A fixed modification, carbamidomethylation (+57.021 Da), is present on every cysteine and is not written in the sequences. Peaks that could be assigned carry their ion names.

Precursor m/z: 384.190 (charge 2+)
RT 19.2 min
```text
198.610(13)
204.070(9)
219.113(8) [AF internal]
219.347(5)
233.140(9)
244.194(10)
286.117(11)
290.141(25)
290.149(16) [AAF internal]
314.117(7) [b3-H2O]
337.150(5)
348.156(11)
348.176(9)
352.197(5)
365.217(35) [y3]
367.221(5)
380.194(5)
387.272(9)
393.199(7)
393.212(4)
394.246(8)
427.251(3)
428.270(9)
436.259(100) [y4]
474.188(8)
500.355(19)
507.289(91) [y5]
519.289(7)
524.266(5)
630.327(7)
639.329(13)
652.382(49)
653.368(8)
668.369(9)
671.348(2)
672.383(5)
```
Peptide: EMAAFAK
Est. probability: 90%
Elemental formula: C34H54N8O10S; Calculated mass: 766.3684 Da; Intensity explained: 47%; Organism: Caulobacter vibrioides; Measured neutral mass: 766.365 Da

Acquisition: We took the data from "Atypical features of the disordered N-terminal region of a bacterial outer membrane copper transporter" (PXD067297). The sample analysed here came from Caulobacter vibrioides NA1000. Digestion of the proteins employed trypsin. Analysis was carried out on timsTOF Pro.